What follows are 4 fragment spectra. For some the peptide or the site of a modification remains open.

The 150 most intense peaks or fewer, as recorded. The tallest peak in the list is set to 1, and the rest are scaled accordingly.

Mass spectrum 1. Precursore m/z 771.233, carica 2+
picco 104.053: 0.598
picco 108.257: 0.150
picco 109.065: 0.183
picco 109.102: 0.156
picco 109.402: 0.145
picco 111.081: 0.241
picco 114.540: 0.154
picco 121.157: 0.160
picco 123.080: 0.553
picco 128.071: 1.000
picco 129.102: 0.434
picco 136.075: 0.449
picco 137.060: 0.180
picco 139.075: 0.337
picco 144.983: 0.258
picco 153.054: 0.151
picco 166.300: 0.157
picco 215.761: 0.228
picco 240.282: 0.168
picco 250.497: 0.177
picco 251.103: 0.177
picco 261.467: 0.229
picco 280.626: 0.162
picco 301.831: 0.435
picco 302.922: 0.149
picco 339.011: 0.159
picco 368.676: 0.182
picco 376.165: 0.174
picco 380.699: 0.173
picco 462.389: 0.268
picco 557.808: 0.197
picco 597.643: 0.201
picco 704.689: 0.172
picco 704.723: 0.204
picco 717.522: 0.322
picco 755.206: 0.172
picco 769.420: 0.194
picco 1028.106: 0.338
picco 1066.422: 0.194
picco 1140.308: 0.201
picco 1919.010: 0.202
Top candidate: no reliable match

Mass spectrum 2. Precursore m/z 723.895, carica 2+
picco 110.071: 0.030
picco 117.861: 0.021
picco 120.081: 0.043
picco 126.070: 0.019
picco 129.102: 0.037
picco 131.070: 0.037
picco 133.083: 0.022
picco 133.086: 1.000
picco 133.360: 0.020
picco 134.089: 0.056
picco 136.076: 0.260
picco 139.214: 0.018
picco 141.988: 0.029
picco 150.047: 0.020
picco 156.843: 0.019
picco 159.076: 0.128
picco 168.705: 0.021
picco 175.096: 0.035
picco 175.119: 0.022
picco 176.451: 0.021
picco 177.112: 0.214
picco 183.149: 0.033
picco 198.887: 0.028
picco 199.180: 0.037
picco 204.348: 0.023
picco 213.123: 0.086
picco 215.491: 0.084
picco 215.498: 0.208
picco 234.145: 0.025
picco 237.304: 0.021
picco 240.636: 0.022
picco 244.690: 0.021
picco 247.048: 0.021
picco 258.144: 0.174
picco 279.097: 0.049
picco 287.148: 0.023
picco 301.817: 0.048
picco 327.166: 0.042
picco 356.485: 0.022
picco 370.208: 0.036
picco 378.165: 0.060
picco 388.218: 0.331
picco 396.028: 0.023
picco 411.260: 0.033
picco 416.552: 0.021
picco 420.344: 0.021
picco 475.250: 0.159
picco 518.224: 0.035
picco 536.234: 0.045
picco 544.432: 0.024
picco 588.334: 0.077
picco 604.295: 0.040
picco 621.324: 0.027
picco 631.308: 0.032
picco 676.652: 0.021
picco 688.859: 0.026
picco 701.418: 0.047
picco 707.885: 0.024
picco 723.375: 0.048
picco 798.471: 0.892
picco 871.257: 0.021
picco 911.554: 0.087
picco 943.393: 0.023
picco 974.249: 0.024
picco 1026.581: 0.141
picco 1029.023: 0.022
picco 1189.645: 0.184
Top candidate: no peptide assigned

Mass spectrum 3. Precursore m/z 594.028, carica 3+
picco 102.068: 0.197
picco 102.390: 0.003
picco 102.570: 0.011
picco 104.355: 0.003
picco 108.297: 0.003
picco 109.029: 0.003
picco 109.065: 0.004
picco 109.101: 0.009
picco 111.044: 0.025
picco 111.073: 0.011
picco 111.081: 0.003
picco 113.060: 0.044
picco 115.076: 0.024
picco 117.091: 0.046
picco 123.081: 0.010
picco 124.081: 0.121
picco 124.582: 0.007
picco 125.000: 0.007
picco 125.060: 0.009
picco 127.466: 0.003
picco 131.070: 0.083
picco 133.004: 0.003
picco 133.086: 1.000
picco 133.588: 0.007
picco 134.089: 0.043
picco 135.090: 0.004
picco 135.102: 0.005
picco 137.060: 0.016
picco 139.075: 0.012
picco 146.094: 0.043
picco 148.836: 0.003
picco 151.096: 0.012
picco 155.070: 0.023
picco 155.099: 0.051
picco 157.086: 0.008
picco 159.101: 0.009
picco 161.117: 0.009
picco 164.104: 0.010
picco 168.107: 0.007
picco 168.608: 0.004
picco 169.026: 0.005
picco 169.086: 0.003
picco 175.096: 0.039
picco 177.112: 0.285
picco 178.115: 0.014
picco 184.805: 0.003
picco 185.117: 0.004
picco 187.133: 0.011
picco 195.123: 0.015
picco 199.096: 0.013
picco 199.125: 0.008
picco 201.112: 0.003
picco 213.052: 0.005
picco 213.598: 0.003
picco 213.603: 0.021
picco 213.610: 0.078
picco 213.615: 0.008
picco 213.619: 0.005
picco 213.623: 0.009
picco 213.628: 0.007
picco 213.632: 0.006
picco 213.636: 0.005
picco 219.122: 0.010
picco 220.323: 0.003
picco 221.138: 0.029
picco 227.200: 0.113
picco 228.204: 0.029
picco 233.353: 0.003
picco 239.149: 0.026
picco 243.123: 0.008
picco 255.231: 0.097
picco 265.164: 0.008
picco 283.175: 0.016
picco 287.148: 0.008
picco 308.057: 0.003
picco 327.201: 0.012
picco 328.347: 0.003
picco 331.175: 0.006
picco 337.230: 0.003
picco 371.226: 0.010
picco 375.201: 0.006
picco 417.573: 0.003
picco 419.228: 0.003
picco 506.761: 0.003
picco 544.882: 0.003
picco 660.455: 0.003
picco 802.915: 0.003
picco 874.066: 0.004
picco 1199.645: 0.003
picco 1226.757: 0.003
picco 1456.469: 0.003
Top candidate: none found

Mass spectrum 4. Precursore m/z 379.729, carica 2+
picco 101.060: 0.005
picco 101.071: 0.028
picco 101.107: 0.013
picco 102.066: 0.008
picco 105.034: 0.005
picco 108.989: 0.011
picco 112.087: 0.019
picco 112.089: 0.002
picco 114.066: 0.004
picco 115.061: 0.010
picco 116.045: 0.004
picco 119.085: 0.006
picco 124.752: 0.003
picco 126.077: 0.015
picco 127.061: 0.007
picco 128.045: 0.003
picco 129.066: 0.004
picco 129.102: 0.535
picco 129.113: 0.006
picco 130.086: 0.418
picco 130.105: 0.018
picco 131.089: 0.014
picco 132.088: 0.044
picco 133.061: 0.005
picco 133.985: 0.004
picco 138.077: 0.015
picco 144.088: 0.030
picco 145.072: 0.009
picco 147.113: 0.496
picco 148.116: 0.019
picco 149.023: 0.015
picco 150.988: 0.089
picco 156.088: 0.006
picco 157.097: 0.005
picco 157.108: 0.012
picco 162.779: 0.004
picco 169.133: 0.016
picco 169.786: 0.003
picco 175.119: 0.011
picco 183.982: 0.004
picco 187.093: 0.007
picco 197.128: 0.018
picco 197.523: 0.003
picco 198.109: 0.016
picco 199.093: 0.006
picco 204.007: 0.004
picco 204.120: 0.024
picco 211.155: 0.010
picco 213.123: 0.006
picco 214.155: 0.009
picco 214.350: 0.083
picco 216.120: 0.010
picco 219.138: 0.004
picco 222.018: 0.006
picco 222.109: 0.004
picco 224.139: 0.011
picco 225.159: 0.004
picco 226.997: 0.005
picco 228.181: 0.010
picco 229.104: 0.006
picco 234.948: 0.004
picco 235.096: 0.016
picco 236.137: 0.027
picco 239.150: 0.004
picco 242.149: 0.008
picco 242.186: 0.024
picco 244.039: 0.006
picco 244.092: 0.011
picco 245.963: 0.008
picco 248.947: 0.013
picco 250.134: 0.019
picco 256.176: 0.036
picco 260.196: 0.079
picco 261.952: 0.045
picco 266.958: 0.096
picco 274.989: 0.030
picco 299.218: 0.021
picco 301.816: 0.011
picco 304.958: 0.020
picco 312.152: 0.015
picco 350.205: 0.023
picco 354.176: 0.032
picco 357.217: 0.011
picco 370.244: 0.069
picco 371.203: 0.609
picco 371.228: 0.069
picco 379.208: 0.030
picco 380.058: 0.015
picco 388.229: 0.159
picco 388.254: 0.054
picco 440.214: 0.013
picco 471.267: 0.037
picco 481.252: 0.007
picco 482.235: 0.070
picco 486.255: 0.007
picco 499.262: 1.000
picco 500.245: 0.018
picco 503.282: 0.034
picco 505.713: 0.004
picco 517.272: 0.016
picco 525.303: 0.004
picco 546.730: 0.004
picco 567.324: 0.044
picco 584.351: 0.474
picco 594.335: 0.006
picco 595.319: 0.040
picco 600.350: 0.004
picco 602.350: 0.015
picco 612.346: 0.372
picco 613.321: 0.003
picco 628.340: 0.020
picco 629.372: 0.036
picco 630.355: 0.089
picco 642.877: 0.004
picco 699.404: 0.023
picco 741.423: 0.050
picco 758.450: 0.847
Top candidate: KIAGNQK
Conf.: 30%
Could also be: something unlisted - 70%
Assignments:
- 758.450: prec+
- 371.203: y3-H2O+
- 129.102: y1-H2O+
- 147.113: y1+
- 584.351: a6+
- 130.086: y1-NH3+
- 612.346: b6+
- 630.355: y6+
- 370.244: b4+
- 595.319: b6-NH3+
- 101.071: Q immonium
- 242.186: b2+
- 148.116: y1+ 13C
- 500.245: y5-NH3+
- 130.105: y1-H2O+ 13C
- 517.272: y5+
- 131.089: y1-NH3+ 13C
- 101.107: a1+
- 242.149: internal IAG
- 594.335: b6-H2O+
- 225.159: b2-NH3+

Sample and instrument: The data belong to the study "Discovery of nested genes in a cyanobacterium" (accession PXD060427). The material is from Synechocystis sp. PCC 6803. The study combined ribosome profiling and deep proteomics to identify nested genes in the cyanobacterium Synechocystis sp. PCC 6803. FLAG-tagged proteins, including nested-gene products and their host-gene products, with sfGFP-FLAG as control, were expressed from a rhamnose-inducible plasmid and subjected to anti-FLAG co-immunoprecipitation in triplicate. For digestion, trypsin was used. Data acquired on Q Exactive HF. Processing: isotope clusters collapsed and converted to charge 1; other peaks left as measured.